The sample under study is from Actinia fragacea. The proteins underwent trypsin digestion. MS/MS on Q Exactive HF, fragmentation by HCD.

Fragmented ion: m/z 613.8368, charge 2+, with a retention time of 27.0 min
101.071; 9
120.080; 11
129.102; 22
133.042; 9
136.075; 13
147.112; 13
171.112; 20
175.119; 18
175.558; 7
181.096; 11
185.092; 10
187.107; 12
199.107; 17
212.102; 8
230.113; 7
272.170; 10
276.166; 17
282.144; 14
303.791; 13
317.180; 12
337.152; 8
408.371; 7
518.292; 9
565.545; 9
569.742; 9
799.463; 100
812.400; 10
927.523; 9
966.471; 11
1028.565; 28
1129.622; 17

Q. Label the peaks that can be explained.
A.
  799.46 y7
  1028.57 y9
  171.11 a2
  175.12 y1
  276.17 y2
  1129.62 y10
  199.11 b2
  282.14 b3-H2O
  181.10 b2-H2O
  101.07 Q immonium
  927.52 y8
  518.29 y4
  212.10 internal TQ-H2O
  230.11 internal TQ

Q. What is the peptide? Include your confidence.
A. PTTQPAIIETR [0.99]

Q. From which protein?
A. Secretory carrier-associated membrane protein (LOC116299979, A0A6P8IDT1, Actinia tenebrosa), residues 63 to 73.